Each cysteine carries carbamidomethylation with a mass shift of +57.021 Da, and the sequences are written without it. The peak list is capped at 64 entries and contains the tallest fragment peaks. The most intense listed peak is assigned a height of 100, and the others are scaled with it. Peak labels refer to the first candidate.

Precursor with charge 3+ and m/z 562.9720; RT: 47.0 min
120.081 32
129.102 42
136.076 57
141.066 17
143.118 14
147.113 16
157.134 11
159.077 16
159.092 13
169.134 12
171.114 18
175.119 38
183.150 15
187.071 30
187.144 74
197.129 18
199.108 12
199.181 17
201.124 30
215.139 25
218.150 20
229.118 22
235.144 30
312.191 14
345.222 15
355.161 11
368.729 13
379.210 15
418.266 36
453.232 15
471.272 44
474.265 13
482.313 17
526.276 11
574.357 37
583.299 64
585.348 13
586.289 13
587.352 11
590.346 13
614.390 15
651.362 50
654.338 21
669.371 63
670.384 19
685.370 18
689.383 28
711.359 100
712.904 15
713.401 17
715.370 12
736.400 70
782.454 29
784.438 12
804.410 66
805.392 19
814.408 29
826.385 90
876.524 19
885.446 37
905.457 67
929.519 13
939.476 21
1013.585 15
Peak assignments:
  147.113 y1
  218.150 y2
  418.266 y4
  574.357 y6
  689.383 y7
  804.410 y8
  905.457 y9
  453.232 y9²⁺
  471.272 b4
  669.371 b6
  782.454 b7
  129.102 y1-H2O
  201.124 y2-NH3
  651.362 b6-H2O
  312.191 int. PTI
  159.092 imm W
Proposed sequence: KWGVPTITN(deam)DGVSIAK
Match probability: 0.99
Formula: C76H123N19O24
Theoretical neutral mass: 1685.8988 Da
Explained intensity: 32%
Bonds covered: 9 of 15
Measured neutral mass: 1685.894 Da
Residues the ladder does not order: K1-V4, P5-T6, G11-V12, S13-I14

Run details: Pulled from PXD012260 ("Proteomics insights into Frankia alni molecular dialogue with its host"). Sample organism: Frankia alni ACN14a. The sample: strain: ACN14a. Proteins were digested with trypsin. Run on Q Exactive.